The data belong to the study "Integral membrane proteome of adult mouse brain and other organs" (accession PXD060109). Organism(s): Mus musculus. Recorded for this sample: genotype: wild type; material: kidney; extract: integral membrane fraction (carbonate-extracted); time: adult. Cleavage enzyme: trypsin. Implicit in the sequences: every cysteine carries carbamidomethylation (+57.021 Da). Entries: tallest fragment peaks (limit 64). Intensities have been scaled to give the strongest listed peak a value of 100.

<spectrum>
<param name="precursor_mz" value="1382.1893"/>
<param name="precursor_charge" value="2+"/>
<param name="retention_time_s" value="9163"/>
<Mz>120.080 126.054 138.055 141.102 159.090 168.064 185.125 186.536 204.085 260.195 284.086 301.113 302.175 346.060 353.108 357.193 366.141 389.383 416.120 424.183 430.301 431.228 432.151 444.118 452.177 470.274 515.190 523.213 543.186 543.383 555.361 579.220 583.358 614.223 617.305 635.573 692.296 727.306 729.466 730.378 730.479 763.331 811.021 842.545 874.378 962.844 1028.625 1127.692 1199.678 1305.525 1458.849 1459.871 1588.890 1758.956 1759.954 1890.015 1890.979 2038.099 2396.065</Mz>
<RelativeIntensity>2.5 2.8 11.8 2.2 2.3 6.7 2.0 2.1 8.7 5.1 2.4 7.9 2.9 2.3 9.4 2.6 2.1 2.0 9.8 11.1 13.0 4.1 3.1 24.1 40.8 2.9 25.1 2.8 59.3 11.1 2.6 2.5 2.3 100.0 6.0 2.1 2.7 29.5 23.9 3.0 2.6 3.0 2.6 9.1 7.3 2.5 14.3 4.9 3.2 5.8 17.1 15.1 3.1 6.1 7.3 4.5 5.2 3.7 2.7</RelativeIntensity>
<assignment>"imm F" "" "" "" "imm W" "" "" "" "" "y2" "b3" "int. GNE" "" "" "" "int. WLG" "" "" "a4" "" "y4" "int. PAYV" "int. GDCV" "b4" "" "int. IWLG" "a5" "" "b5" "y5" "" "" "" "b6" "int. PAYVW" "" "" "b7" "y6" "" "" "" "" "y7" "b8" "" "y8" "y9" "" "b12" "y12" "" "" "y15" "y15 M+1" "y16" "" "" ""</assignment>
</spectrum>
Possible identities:
1) (-17.03)-QGDCVALFMGNEPAYVWIWLGLLK	firm
Cleavages seen: 15 of 23; From protein: Long-chain fatty acid transport protein 2 (Slc27a2, O35488); Residues whose order the peaks leave open: Q1-D3, G10-E12, P13-Y15, G21-L22, L23-K24